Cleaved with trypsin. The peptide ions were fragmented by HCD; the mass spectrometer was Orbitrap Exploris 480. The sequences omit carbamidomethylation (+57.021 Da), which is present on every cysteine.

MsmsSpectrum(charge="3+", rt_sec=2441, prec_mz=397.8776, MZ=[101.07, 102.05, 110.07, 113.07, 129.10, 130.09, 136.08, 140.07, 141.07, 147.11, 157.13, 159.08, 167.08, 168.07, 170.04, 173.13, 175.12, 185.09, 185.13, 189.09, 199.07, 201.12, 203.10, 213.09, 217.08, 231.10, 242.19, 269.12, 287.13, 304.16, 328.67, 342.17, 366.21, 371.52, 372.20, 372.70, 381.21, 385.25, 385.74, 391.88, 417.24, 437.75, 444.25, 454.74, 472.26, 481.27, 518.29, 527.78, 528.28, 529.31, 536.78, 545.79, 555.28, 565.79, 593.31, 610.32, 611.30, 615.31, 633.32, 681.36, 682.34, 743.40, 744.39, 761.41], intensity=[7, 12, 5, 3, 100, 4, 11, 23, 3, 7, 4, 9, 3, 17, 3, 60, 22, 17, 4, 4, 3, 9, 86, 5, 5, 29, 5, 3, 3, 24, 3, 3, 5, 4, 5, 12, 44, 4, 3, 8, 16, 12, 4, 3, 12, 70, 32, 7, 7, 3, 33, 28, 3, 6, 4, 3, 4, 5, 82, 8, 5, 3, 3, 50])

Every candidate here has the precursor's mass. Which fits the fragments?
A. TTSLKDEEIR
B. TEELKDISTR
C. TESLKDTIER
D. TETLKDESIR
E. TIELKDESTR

C fits best. b and y ions matched: 4 for A, 4 for B, 11 for C, 4 for D and 2 for E.

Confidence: high
Annotation: 203.10 (a2), 633.32 (y5), 481.27 (y8^2), 173.13 (internal SL-CO), 761.41 (y6), 381.21 (y6^2), 536.78 (y9-H2O^2), 518.29 (y4), 231.10 (b2), 545.79 (y9^2), 304.16 (y2), 175.12 (y1), 417.24 (y3), 372.70 (y6-NH3^2), 102.05 (imm(E)), 437.75 (y7^2), 472.26 (y8-H2O^2), 201.12 (internal SL), 391.88 (parent-H2O^3), 615.31 (y5-H2O), 372.20 (y6-H2O^2), 242.19 (internal LK), 213.09 (b2-H2O), 217.08 (internal ES), 444.25 (internal SLKD), 189.09 (internal ES-CO), 287.13 (y2-NH3), 199.07 (internal ES-H2O), 744.39 (y6-NH3), 328.67 (b6-H2O^2), 743.40 (y6-H2O)